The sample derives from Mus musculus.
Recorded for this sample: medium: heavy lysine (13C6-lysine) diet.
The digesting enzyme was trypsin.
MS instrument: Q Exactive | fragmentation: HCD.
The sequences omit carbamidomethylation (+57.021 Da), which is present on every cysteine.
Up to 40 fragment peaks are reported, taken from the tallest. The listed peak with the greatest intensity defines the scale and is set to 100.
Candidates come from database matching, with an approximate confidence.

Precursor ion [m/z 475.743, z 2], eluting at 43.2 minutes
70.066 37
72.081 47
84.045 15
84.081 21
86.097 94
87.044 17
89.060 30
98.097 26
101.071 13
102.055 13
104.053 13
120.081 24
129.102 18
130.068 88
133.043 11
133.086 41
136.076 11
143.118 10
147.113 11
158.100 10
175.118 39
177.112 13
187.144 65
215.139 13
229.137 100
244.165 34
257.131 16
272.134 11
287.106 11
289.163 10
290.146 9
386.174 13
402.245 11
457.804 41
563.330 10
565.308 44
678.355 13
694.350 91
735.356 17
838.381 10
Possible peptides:
1) QQEFKDR [fairly high, 90%]
Elemental formula: C40H63N13O14; Monoisotopic mass: 949.4617 Da; Matched intensity: 25%; From protein: Tumor necrosis factor receptor superfamily member 19 (Tnfrsf19, Q9JLL3); Position in protein: 36-42
Peaks accounted for:
84.045	imm(E-H2O)
84.081	imm(K-NH3)
101.071	a1
102.055	imm(E)
120.081	imm(F)
175.118	y1
272.134	y2-H2O
290.146	y2
565.308	y4
694.350	y5